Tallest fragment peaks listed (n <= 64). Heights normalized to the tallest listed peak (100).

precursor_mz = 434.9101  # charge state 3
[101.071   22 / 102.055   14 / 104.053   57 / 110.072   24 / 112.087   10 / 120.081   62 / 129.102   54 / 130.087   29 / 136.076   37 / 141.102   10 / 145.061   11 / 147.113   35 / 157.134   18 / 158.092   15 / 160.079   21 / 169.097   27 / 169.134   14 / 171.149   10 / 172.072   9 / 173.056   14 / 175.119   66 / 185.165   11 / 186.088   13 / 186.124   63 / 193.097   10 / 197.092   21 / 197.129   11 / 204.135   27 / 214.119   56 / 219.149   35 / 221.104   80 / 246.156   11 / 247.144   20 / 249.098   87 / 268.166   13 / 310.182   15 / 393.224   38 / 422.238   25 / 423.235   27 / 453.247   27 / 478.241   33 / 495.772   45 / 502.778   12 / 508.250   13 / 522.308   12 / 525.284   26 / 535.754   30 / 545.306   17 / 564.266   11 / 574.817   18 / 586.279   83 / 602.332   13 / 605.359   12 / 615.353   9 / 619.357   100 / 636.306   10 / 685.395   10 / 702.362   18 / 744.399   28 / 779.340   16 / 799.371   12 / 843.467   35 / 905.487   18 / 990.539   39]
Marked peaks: Imm-Q = 101.07; Imm-E = 102.06; Imm-R-NH3 = 112.09; Imm-F = 120.08; y1-H2O = 129.10; y1-NH3 = 130.09; y1 = 147.11; a2 = 186.12; b2-NH3 = 197.09; b2 = 214.12; y7++ = 422.24; y8++ = 495.77; y9++ = 545.31; y10++ = 602.33; y5 = 615.35; y6 = 744.40; y7 = 843.47; y8 = 990.54
Possible sequences:
#1 VNVFVERPSQK (99%)
Mods: none
Precursor error: -0.5 ppm
Matched intensity: 33%
Protein's organism: Frankia alni
Apparently also in the isolation window: MTDRYGADFAR (3+, m/z 434.87): y1 = 175.12; y2 = 246.16; y3 = 393.22; y4 = 508.25; y6 = 636.31; y7 = 799.37

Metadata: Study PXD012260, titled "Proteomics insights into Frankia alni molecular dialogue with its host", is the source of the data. Sample origin: Frankia alni ACN14a. Proteomic profiling of the nitrogen-fixing actinobacterium Frankia alni ACN14a to define proteins involved in its molecular dialogue with its actinorhizal plant host. Digested with trypsin. The spectra were recorded on Q Exactive.